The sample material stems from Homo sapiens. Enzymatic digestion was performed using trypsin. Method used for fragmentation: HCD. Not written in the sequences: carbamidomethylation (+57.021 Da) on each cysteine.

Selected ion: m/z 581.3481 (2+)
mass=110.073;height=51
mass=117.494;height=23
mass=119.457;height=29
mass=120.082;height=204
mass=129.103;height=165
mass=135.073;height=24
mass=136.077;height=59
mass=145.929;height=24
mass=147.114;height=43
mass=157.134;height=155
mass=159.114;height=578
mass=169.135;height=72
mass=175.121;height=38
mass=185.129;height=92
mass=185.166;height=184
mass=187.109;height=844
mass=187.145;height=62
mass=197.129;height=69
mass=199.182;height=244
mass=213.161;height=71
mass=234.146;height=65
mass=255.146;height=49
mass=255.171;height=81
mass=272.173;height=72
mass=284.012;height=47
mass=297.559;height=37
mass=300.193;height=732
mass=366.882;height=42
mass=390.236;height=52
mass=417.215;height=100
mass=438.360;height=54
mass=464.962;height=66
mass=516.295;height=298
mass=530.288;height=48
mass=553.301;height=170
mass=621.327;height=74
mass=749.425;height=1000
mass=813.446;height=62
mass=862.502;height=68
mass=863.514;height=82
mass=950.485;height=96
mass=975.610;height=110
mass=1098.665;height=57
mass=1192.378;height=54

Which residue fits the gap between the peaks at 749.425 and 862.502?
The residue matching the gap of 113.077 is leucine or isoleucine (L/I), residue mass 113.084.

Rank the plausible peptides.
1) SVLIPVYGVSK: 99%

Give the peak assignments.
y1-H2O 129.103 | Y immonium 136.077 | y1 147.114 | a2 159.114 | PV-CO internal 169.135 | VL-CO internal 185.166 | b2 187.109 | PV internal 197.129 | VL internal 213.161 | y2 234.146 | b3 300.193 | y4 390.236 | PVYG internal 417.215 | y5 553.301 | y7 749.425 | y8 862.502

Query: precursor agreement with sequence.
Calculation gives m/z 581.3475, hence an error of +1.0 ppm.